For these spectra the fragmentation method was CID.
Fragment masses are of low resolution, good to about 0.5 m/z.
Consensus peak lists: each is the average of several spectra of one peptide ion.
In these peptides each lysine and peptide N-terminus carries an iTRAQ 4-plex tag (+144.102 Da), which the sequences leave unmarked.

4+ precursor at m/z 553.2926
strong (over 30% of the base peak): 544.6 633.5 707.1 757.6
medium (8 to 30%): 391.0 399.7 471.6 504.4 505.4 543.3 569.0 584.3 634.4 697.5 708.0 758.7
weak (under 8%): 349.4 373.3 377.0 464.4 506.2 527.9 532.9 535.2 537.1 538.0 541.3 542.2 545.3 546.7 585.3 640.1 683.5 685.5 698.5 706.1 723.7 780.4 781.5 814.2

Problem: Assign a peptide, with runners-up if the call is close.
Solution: DIPNLTFEEFKEFHR (confident, 99%)

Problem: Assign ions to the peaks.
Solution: 373.3 [b2+], 399.7 [b6++], 471.6 [y9+++], 504.4 [y6++], 505.4 [y10+++], 543.3 [y11+++], 569.0 [y7++], 584.3 [b4+], 585.3 [b4+ isotope], 633.5 [y8++], 697.5 [b5+], 698.5 [b5+ isotope], 707.1 [y9++], 757.6 [y10++], 780.4 [b6-H2O+]